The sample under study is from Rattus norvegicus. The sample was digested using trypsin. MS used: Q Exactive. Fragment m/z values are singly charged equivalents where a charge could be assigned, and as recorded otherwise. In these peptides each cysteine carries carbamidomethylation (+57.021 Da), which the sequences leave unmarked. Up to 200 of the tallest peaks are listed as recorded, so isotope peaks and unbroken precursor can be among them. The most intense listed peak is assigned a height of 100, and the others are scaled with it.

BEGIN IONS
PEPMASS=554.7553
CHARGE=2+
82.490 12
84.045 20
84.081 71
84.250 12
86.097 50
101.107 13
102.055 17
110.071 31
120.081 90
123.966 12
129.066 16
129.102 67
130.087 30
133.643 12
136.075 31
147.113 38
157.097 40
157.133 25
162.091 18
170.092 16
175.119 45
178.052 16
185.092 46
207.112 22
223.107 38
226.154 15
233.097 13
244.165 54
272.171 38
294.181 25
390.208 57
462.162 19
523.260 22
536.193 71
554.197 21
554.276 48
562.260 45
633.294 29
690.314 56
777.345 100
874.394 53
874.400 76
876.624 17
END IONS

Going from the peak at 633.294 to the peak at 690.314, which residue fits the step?
The spacing of 57.020 matches glycine (G), whose residue mass is 57.021.

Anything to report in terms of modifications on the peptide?
No, nothing to report.

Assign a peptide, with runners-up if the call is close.
FSPSGAGDGASR (0.99)

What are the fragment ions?
y1 (175.119), y4 (390.208), y6 (562.260), y7 (633.294), y8 (690.314), y9 (777.345), y10 (874.400), a2 (207.112), imm F (120.081)

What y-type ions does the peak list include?
y1, y4, y6, y7, y8, y9 and y10.

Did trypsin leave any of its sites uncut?
Missed sites: 0.

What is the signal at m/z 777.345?
The ion at m/z 777.345 is y9, corresponding to the last 9 residues (SGAGDGASR), charge 1+.